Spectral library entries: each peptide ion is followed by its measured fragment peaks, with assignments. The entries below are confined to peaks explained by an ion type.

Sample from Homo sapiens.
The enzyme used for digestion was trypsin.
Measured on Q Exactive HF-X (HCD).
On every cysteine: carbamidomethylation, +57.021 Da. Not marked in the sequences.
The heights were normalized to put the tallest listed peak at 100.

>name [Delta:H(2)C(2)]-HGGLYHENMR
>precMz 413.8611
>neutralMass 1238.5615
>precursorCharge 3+
110.07,75 <imm. H>
129.11,7 <imm. R>
136.08,100 <imm. Y>
136.09,13 <a1>
158.09,8 <y1-NH3>
175.12,24 <y1>
278.12,13 <b3>
343.66,12 <y5(2+)>
363.21,23 <a4>
391.21,25 <b4>
420.21,14 <y3>
526.27,13 <a5>
538.75,7 <y9(2+)>
549.25,40 <y4>
554.27,20 <b5>
686.30,19 <y5>
Estimated confidence: 0.85

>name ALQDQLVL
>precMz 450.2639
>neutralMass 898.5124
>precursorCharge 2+
101.07,12 <imm. Q>
132.10,100 <y1>
157.13,34 <a2>
185.13,19 <b2>
213.16,12 <y2-H2O>
231.17,21 <y2>
242.15,18 <internal LQ>
244.09,43 <internal QD>
313.19,16 <b3>
357.18,34 <internal LQD>
372.15,32 <internal QDQ>
411.19,8 <b4-NH3>
428.21,32 <b4>
485.23,13 <internal LQDQ>
538.26,10 <b5-H2O>
539.24,15 <b5-NH3>
556.27,47 <b5>
652.33,16 <b6-NH3>
669.36,28 <b6>
Estimated confidence: 0.99